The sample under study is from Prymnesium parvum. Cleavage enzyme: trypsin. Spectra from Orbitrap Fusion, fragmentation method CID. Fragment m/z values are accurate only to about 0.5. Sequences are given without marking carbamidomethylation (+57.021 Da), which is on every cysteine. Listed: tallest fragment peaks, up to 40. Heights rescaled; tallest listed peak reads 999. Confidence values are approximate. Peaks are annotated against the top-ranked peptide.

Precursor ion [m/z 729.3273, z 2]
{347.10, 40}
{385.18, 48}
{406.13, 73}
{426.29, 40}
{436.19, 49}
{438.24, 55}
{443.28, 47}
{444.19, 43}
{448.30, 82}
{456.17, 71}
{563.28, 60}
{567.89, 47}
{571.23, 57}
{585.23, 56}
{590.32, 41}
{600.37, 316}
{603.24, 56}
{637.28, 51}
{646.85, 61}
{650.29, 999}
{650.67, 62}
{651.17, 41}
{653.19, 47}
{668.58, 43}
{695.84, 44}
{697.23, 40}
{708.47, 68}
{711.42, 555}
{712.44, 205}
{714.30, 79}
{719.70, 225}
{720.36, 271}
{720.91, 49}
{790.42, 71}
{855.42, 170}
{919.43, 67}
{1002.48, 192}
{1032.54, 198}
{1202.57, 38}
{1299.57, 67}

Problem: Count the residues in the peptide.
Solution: 13 residues long.

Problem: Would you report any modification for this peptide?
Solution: Negative.

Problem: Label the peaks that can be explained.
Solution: y3 +TAR = 347.10, y4 +T = 448.30, y5 +D = 563.28, y7 +EY = 855.42, y8 +F = 1002.48, y10 +EA = 1202.57, y11 +P = 1299.57, y11^2 = 650.29, b4 = 385.18, b5 +A = 456.17, b6 +F = 603.24, y6-H2O = 708.47, b5-H2O = 438.24, b6-H2O = 585.23, b7-H2O = 714.30, prec-H2O^2 = 720.36

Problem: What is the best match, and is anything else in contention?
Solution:
1. GTPEAFEYDTTAR 0.99

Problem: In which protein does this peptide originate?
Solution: Uncharacterized protein (AB1Y20_017598, A0AB34JKP4), residues 116 to 128.

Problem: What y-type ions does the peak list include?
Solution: y3, y4, y5, y7, y8, y10 and y11.